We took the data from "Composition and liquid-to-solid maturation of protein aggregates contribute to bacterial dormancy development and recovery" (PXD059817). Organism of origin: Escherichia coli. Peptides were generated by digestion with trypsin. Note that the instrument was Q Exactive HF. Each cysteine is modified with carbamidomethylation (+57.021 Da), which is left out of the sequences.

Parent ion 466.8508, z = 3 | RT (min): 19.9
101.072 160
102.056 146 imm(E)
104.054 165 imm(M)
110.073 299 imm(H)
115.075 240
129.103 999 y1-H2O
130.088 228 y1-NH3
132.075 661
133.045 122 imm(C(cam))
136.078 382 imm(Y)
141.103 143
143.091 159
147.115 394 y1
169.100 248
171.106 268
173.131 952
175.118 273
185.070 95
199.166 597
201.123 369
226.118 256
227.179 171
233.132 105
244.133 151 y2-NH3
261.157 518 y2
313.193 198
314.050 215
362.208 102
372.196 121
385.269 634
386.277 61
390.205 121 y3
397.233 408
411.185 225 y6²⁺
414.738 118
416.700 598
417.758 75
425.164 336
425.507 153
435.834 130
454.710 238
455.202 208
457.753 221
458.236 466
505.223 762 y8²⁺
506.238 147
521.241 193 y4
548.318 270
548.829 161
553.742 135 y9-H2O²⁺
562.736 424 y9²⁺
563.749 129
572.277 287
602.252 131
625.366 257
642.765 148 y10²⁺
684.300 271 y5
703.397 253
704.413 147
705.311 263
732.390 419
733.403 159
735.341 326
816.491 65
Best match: NCDTSHYMENK
Conf.: very strong, 99%
Modified residues: only the fixed ones; Elemental formula: C55H83N17O22S2; Calculated monoisotopic mass: 1397.5340 Da; Explained intensity: 32%; Backbone bonds with an ion: 9 of 10; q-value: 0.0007; Source protein: D-amino acid dehydrogenase (dadA, P0A6J7); Species: Escherichia coli; Measured neutral mass: 1397.531 Da; Stretches of unproven order: T4-S5